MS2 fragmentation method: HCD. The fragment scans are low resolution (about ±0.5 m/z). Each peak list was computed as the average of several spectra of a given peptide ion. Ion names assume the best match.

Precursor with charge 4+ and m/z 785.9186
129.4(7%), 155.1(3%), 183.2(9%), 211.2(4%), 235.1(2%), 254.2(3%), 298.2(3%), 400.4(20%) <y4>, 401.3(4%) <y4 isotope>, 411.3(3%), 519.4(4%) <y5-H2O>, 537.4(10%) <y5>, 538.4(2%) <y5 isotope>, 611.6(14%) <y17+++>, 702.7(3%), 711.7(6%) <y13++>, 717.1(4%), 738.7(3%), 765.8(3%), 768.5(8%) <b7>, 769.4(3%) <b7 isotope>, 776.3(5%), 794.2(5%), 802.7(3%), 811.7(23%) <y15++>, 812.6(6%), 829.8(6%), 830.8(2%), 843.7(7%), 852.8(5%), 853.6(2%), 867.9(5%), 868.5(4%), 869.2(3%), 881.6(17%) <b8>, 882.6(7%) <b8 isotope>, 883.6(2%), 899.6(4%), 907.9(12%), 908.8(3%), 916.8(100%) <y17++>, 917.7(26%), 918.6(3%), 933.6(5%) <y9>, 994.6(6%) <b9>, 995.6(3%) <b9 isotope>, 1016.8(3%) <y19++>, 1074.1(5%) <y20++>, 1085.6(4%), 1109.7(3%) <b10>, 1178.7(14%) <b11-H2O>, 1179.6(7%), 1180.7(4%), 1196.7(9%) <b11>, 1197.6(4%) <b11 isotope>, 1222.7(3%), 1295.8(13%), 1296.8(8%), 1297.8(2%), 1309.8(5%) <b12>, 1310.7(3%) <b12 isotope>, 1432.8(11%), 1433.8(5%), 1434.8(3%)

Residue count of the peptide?
The peptide has 29 residues.

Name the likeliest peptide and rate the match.
KFGNSSFLIDSIPIAEFQGRPLADHPGVK - 99%